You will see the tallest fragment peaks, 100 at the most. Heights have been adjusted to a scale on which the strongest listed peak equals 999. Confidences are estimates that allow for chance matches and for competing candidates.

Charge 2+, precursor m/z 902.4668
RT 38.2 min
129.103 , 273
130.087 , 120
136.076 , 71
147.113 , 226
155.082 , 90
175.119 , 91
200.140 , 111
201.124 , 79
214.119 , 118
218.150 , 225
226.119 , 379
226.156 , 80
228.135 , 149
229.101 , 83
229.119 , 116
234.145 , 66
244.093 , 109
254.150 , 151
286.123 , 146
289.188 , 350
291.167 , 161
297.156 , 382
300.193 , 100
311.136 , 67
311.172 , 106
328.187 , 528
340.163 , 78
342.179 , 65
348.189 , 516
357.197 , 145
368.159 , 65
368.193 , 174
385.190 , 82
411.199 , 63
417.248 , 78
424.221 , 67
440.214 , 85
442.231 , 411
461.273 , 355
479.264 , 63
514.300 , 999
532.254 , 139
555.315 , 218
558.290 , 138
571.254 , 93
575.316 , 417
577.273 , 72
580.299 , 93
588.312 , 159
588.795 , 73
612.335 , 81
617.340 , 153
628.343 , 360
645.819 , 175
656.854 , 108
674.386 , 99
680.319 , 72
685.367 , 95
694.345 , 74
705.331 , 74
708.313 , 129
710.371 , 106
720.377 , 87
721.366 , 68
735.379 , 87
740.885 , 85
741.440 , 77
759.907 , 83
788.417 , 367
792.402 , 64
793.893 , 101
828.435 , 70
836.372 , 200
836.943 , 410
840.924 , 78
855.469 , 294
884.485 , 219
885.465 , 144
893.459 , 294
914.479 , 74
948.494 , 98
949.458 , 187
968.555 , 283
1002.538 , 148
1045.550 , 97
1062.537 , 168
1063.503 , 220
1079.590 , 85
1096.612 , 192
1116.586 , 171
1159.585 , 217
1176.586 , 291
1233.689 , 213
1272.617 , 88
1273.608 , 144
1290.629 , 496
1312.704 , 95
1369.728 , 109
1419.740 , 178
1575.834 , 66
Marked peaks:
| m/z | ion |
|---|---|
| 129.10 | y1-H2O |
| 130.09 | y1-NH3 |
| 147.11 | y1 |
| 155.08 | int(PG) |
| 200.14 | y2-H2O |
| 201.12 | y2-NH3 |
| 214.12 | int(GVG) |
| 218.15 | y2 |
| 226.12 | int(PQ) |
| 228.14 | int(IN) |
| 229.10 | b2 |
| 254.15 | int(PGV) |
| 286.12 | b3 |
| 289.19 | y3 |
| 297.16 | int(PQA) |
| 311.17 | int(PGVG) |
| 340.16 | int(NPQ) |
| 342.18 | int(NIN) |
| 357.20 | a4 |
| 368.19 | int(PQAA) |
| 385.19 | b4 |
| 411.20 | int(NPQA) |
| 417.25 | y4 |
| 440.21 | int(PGVGE) |
| 514.30 | y5 |
| 532.25 | b10++ |
| 571.25 | b6 |
| 577.27 | int(PGVGEH) |
| 588.80 | b11++ |
| 617.34 | y11++ |
| 628.34 | y6 |
| 645.82 | b12++ |
| 680.32 | a7 |
| 694.35 | b13++ |
| 708.31 | b7 |
| 710.37 | y13++ |
| 759.91 | y14++ |
| 788.42 | y15++ |
| 793.89 | b15++ |
| 828.44 | y16-NH3++ |
| 836.37 | b8 |
| 836.94 | y16++ |
| 855.47 | y8 |
| 893.46 | precursor-H2O++ |
| 949.46 | b9 |
| 968.56 | y9 |
| 1063.50 | b10 |
| 1079.59 | y10-NH3 |
| 1096.61 | y10 |
| 1176.59 | b11 |
| 1272.62 | b12-H2O |
| 1273.61 | b12-NH3 |
| 1290.63 | b12 |
| 1419.74 | y13 |
| 1575.83 | y15 |
Possible identities:
#1 MPGVGEHQININPQAAK - 99%
PTMs: none; Formula: C77H126N24O24S; Precursor error: +5.1 ppm; Explained intensity: 61%; Bonds covered: 15 of 16; Neutral mass: 1802.919 Da; Order not shown by the fragments: G5-E6

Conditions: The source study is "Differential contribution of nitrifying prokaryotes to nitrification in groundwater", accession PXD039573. The sample: material: groundwater filter biomass (0.2 µm); setting: karstic carbonate rock aquifer groundwater; extract: phenol-chloroform protein extract, in-gel tryptic digest. Peptides were generated by digestion with trypsin. The measurements used Q Exactive HF as the mass spectrometer and HCD for fragmentation.